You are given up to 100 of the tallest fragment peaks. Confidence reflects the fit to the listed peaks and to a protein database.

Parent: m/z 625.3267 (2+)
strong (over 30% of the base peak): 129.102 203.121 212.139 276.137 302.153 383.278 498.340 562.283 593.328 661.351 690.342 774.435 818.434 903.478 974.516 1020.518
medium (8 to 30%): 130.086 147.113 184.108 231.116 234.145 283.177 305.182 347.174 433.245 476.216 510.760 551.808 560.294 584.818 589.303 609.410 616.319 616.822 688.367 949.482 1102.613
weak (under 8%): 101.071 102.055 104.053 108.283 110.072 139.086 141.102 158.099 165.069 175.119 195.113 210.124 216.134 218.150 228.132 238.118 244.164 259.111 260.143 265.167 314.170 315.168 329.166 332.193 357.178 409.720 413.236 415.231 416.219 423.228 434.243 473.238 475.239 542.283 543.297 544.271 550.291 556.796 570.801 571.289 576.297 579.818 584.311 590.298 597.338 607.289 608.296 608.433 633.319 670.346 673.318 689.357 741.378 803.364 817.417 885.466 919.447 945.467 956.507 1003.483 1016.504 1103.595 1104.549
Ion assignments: {"y9": 974.516, "y1-H2O": 129.102, "y8": 903.478, "b2-CH4SO": 212.139, "b2": 276.137, "p-CH4SO²⁺": 593.328, "y5": 562.283, "y6": 661.351, "y7": 774.435, "y2": 234.145, "b3": 347.174, "y1": 147.113, "y3": 305.182, "p-H2O²⁺ M+1": 616.822, "y4": 433.245, "b6": 688.367, "b4": 476.216, "y10²⁺": 551.808, "p-H2O²⁺": 616.319, "y1-NH3": 130.086, "b3-CH4SO": 283.177, "b5": 589.303, "y10": 1102.613, "b7": 817.417, "y4-NH3": 416.219, "b2-NH3": 259.111, "VEQ internal": 357.178, "y8-H2O": 885.466, "imm. M": 104.053, "y2-H2O": 216.134, "y5-H2O": 544.271, "y9-H2O": 956.507, "imm. Q": 101.071, "AEL internal": 314.170, "b8²⁺": 473.238, "b8": 945.467, "b9": 1016.504, "b5-H2O": 571.289, "y4-H2O": 415.231, "b3-H2O": 329.166, "AELV internal": 413.236, "imm. E": 102.055, "y10-NH3²⁺": 543.297}
Best candidate: M[Oxidation]KAELVEQASK, probability 99%
Calculated monoisotopic mass: 1248.6384 Da; Precursor mass error: +0.4 ppm; Explained intensity: 56%; Bond coverage: 10 of 10; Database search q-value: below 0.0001; Measured neutral mass: 1248.639 Da; Order taken from the database: none

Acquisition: Sample source (organism): Akkermansia muciniphila ATCC BAA-835. Conditions of this sample: strain: MucT (ATCC BAA-835); material: cells; medium: basal medium; treatment: vehicle control; time: 21 h. Proteolytic enzyme: trypsin. Spectra were recorded on Orbitrap Exploris 480 using HCD fragmentation.